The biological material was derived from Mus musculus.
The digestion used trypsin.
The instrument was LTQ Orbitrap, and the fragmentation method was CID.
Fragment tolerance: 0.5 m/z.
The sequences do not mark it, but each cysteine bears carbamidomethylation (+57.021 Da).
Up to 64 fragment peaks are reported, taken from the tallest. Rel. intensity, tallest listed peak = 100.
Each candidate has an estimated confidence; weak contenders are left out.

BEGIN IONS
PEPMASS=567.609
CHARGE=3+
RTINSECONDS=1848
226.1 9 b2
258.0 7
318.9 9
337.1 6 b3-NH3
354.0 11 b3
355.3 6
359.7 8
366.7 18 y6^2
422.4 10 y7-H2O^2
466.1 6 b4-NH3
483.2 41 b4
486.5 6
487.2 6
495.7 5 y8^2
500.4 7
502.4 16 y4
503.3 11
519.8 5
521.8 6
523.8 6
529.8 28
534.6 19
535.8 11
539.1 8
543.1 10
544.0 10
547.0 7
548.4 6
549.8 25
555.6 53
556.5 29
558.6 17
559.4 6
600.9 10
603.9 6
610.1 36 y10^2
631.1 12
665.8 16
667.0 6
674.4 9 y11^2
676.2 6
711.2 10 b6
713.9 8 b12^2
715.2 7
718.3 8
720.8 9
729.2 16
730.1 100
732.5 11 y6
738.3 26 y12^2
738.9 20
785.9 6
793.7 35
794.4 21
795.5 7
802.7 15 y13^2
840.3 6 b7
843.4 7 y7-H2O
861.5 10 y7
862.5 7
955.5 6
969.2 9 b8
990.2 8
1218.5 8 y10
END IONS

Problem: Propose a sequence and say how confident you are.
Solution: PQQEPMEETENLKK
Est. probability: 0.99

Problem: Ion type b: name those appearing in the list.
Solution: b2, b3, b4, b6, b7, b8 and b12.

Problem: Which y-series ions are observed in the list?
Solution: y4, y6, y7, y8, y10, y11, y12 and y13.

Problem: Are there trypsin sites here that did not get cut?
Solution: 1 altogether: after K13.

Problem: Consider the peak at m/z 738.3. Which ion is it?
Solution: It is y12^2 at m/z 738.3: the last 12 residues (QEPMEETENLKK), charge 2+.